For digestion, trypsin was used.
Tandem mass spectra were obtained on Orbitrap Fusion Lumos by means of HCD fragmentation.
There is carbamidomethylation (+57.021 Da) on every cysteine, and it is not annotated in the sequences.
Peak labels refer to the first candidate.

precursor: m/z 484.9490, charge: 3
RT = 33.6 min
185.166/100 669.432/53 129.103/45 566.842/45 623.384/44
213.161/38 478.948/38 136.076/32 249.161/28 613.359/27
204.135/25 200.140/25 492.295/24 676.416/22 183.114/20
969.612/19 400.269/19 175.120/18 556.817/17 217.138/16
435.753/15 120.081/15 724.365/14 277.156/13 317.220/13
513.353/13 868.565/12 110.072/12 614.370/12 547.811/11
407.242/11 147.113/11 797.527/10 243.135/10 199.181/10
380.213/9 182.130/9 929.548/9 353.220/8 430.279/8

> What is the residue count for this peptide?
It contains 12 residues.

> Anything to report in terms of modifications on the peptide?
None.

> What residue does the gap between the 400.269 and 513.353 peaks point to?
The match is leucine or isoleucine (L/I): gap 113.084, residue mass 113.084.

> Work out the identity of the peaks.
{"110.072": "Imm-H", "136.076": "Imm-Y", "175.120": "y1", "200.140": "a2", "380.213": "b7-H2O++", "400.269": "y3", "407.242": "y6++", "435.753": "y7++", "478.948": "precursor-H2O+++", "492.295": "y8++", "513.353": "y4", "547.811": "y9-H2O++", "556.817": "y9++", "613.359": "y10++", "676.416": "y5"}

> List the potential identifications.
#1 QVLELGHYLPKR, probability 99%

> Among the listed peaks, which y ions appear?
y1, y3, y4, y5, y6, y7, y8, y9 and y10.